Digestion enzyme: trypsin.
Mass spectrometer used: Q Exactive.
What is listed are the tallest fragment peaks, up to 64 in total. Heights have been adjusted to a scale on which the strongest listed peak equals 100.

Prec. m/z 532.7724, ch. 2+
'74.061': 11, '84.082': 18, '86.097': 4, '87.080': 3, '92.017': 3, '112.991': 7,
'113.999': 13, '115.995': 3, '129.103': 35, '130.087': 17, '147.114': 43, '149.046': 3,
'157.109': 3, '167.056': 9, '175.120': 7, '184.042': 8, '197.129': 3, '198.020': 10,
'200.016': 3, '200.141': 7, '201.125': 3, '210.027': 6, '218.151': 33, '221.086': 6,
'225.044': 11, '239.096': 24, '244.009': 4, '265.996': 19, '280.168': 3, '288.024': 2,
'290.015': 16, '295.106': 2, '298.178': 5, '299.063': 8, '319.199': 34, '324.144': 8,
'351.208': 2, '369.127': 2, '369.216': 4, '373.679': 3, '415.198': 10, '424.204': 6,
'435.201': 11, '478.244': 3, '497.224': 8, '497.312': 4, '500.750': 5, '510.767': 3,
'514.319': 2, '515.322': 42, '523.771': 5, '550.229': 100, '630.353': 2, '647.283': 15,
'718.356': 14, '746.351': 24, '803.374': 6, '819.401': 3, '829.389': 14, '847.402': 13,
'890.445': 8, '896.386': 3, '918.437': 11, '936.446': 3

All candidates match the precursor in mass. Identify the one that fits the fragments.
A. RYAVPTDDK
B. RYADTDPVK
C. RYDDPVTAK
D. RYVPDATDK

Candidate C: RYDDPVTAK. Counting the matched b and y ions gives 2 for A, 2 for B, 14 for C and 2 for D.

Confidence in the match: 0.99
Identified fragments:
y1 +K: 147.114
y2 +A: 218.151
y3 +T: 319.199
y5 +PV: 515.322
y6 +D: 630.353
b3 +RYD: 435.201
b4 +D: 550.229
b5 +P: 647.283
b5^2+: 324.144
b6 +V: 746.351
b6^2+: 373.679
b7 +T: 847.402
b7^2+: 424.204
b8 +A: 918.437
y1-18: 129.103
y1-17: 130.087
y2-18: 200.141
y2-17: 201.125
y5-18: 497.312
b7-18: 829.389
b7-18^2+: 415.198
a6: 718.356
a7: 819.401
a8: 890.445
precursor-18^2+: 523.771
int. PV: 197.129
int. PVT-18: 280.168
int. PVT: 298.178
int. PVTA: 369.216
imm T: 74.061
imm K-17: 84.082